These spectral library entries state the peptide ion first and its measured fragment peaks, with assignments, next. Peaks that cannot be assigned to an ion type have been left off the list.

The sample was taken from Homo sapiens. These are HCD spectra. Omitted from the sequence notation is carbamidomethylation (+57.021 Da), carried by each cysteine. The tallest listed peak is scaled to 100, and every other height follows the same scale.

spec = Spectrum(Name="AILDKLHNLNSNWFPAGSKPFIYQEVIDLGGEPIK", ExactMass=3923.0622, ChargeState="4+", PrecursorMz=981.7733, peakList=[(120.081, 8.8, "imm F"), (129.102, 29.9, "y1-H2O"), (136.075, 9.1, "imm Y"), (147.113, 9.2, "y1"), (157.133, 61.7, "a2"), (159.091, 27.4, "imm W"), (169.097, 8.4, "internal PA"), (185.128, 45.2, "b2"), (226.118, 10.8, "internal PAG"), (245.128, 10.1, "internal FP"), (298.213, 7.0, "b3"), (313.149, 21.1, "internal PAGS"), (357.249, 43.3, "y3"), (441.244, 42.7, "internal PAGSK"), (543.314, 7.2, "y5"), (600.333, 30.4, "y6"), (658.852, 10.0, "b12-NH3²⁺"), (667.363, 17.7, "b12²⁺"), (713.416, 31.2, "y7"), (751.890, 16.6, "b13-NH3²⁺"), (760.401, 23.5, "b13²⁺"), (791.477, 7.5, "b7"), (811.423, 13.6, "y8-NH3"), (825.425, 16.5, "b14-NH3²⁺"), (825.924, 18.5, "b14-NH3²⁺ 13C"), (828.445, 33.2, "y8"), (833.935, 19.9, "b14²⁺"), (941.529, 36.6, "y9"), (1018.599, 7.9, "b9"), (1040.598, 16.0, "y10"), (1045.563, 8.0, "y19²⁺"), (1081.070, 6.6, "y20²⁺"), (1121.103, 8.8, "y21-NH3²⁺"), (1129.604, 100.0, "y21²⁺"), (1169.635, 17.9, "y11"), (1203.143, 17.1, "y22²⁺"), (1297.692, 10.1, "y12"), (1333.724, 7.5, "b12"), (1460.753, 16.3, "y13"), (1519.804, 7.0, "b13"), (1666.873, 11.0, "b14"), (1817.962, 29.2, "y16")])
Estimated confidence: very strong

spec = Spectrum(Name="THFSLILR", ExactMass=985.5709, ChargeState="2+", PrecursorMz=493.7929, peakList=[(110.072, 11.1, "imm H"), (120.081, 3.1, "imm F"), (175.119, 7.4, "y1"), (211.119, 5.7, "a2"), (221.103, 4.0, "b2-H2O"), (239.114, 51.6, "b2"), (257.140, 3.2, "internal HF-CO"), (271.176, 3.7, "y2-NH3"), (285.135, 3.3, "internal HF"), (288.202, 1.1, "y2"), (314.207, 1.0, "internal SLI"), (330.180, 3.8, "internal FSL-H2O"), (348.191, 1.5, "internal FSL"), (368.168, 1.2, "b3-H2O"), (386.182, 10.5, "b3"), (401.288, 2.5, "y3"), (443.269, 22.7, "y7²⁺"), (473.215, 1.1, "b4"), (484.787, 1.2, "parent-H2O²⁺"), (514.372, 4.7, "y4"), (601.403, 34.2, "y5"), (730.462, 3.0, "y6-H2O"), (731.450, 1.3, "y6-NH3"), (748.471, 100.0, "y6")])
Estimated confidence: very strong

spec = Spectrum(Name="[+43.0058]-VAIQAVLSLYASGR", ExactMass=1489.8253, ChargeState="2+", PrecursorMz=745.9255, peakList=[(136.076, 37.4, "imm Y"), (143.082, 39.0, "b1"), (157.134, 12.3, "internal AI-CO"), (171.113, 10.5, "internal AV"), (175.119, 52.5, "y1"), (185.129, 16.1, "internal AI"), (186.124, 24.3, "a2"), (200.103, 10.5, "internal QA"), (201.124, 10.3, "internal LS"), (214.119, 100.0, "b2"), (216.098, 8.6, "internal ASG"), (232.140, 8.8, "y2"), (242.150, 29.4, "internal IQ"), (299.171, 16.1, "internal QAV"), (299.208, 18.4, "a3"), (301.162, 13.2, "y3-H2O"), (313.187, 29.1, "internal AIQ"), (327.203, 56.5, "b3"), (384.225, 12.0, "internal AIQA"), (390.213, 13.4, "y4"), (455.262, 18.0, "b4"), (526.299, 45.8, "b5"), (553.273, 26.5, "y5"), (625.368, 10.2, "b6"), (666.358, 20.7, "y6"), (753.389, 62.7, "y7"), (866.473, 68.8, "y8"), (965.542, 48.1, "y9"), (1036.579, 65.5, "y10"), (1147.616, 10.7, "y11-NH3"), (1164.638, 58.8, "y11"), (1348.761, 10.2, "y13")])
Estimated confidence: very strong

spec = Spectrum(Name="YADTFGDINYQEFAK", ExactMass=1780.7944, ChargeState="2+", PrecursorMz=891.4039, peakList=[(120.081, 14.6, "imm F"), (129.102, 12.6, "y1-H2O"), (130.087, 7.2, "y1-NH3"), (136.076, 100.0, "imm Y"), (147.113, 15.3, "y1"), (173.056, 4.9, "internal GD"), (189.087, 8.6, "internal DT-CO"), (201.124, 6.0, "y2-NH3"), (207.113, 56.8, "a2"), (217.082, 26.2, "internal DT"), (218.150, 15.1, "y2"), (219.113, 4.9, "internal FA"), (221.129, 14.3, "internal TF-CO"), (228.135, 6.8, "internal IN"), (235.108, 40.9, "b2"), (249.124, 17.8, "internal TF"), (258.109, 8.2, "internal QE"), (270.108, 12.2, "internal ADT-H2O"), (278.114, 5.3, "internal NY"), (288.120, 11.7, "internal ADT"), (292.129, 6.2, "internal YQ"), (320.124, 32.6, "internal FGD"), (343.162, 5.8, "internal DIN"), (350.135, 36.3, "b3"), (365.218, 21.4, "y3"), (405.177, 9.7, "internal QEF"), (406.175, 6.6, "internal NYQ"), (421.172, 12.0, "internal YQE"), (433.171, 16.7, "b4-H2O"), (451.182, 10.8, "b4"), (476.249, 7.7, "y4-H2O"), (494.261, 23.5, "y4"), (535.218, 12.6, "internal NYQE"), (604.310, 7.4, "y5-H2O"), (605.292, 8.5, "y5-NH3"), (622.320, 17.3, "y5"), (785.384, 17.1, "y6"), (899.426, 27.6, "y7"), (1012.510, 14.2, "y8"), (1127.537, 9.2, "y9"), (1167.538, 5.3, "y10-NH3"), (1184.560, 29.1, "y10"), (1331.629, 14.6, "y11")])
Estimated confidence: very strong

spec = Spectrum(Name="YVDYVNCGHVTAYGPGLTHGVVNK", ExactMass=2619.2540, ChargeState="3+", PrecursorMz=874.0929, peakList=[(215.102, 2.0, "internal VD"), (235.144, 100.0, "a2"), (261.154, 10.0, "y2"), (263.138, 22.2, "b2"), (360.223, 6.1, "y3"), (378.165, 34.5, "b3"), (511.298, 18.3, "y10²⁺"), (513.232, 4.2, "a4"), (516.313, 11.8, "y5"), (539.805, 10.2, "y11²⁺"), (541.230, 11.0, "b4"), (653.370, 11.5, "y6"), (754.424, 12.6, "y7"), (990.985, 23.9, "y19²⁺"), (1021.588, 21.1, "y10"), (1040.519, 6.4, "y20²⁺"), (1041.020, 9.8, "y20²⁺ 13C"), (1078.598, 19.9, "y11"), (1122.052, 4.5, "y21²⁺"), (1171.065, 14.4, "y22-NH3²⁺"), (1179.576, 43.0, "y22²⁺"), (1241.666, 6.2, "y12"), (1312.717, 5.9, "y13"), (1413.745, 15.7, "y14")])
Estimated confidence: very strong

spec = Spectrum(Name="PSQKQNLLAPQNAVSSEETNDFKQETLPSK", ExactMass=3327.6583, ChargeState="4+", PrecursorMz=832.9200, peakList=[(120.080, 8.4, "imm F"), (129.102, 30.2, "y1-H2O"), (147.112, 14.7, "y1"), (157.097, 8.3, "a2"), (198.123, 8.6, "internal PQ-CO"), (226.118, 42.3, "internal PQ"), (234.144, 13.7, "y2"), (285.156, 4.5, "b5²⁺"), (313.151, 4.4, "b3"), (313.186, 8.8, "y3-H2O"), (331.197, 100.0, "y3"), (340.161, 24.1, "internal PQN"), (341.216, 4.5, "internal NLL"), (398.716, 4.6, "b7²⁺"), (411.198, 19.9, "internal APQN"), (444.280, 9.7, "y4"), (482.264, 12.7, "b9-NH3²⁺"), (490.778, 9.0, "b9²⁺"), (510.265, 13.6, "internal PQNAV"), (545.328, 10.8, "y5"), (695.870, 9.2, "b13²⁺"), (779.408, 4.4, "b7-NH3"), (783.708, 42.4, "y21³⁺"), (796.424, 10.0, "b7"), (802.425, 12.3, "y7"), (876.916, 14.2, "y15²⁺"), (909.509, 16.1, "b8"), (920.435, 34.7, "y16²⁺"), (963.528, 10.6, "b9-NH3"), (969.962, 27.4, "y17²⁺"), (980.548, 59.0, "b9"), (1005.482, 9.7, "y18²⁺"), (1053.999, 4.5, "y19-NH3²⁺"), (1062.510, 33.4, "y19²⁺"), (1077.602, 14.8, "b10"), (1166.549, 9.2, "y21-NH3²⁺"), (1175.075, 25.9, "y21²⁺"), (1210.584, 10.5, "y22²⁺"), (1839.846, 10.5, "y16")])
Estimated confidence: very strong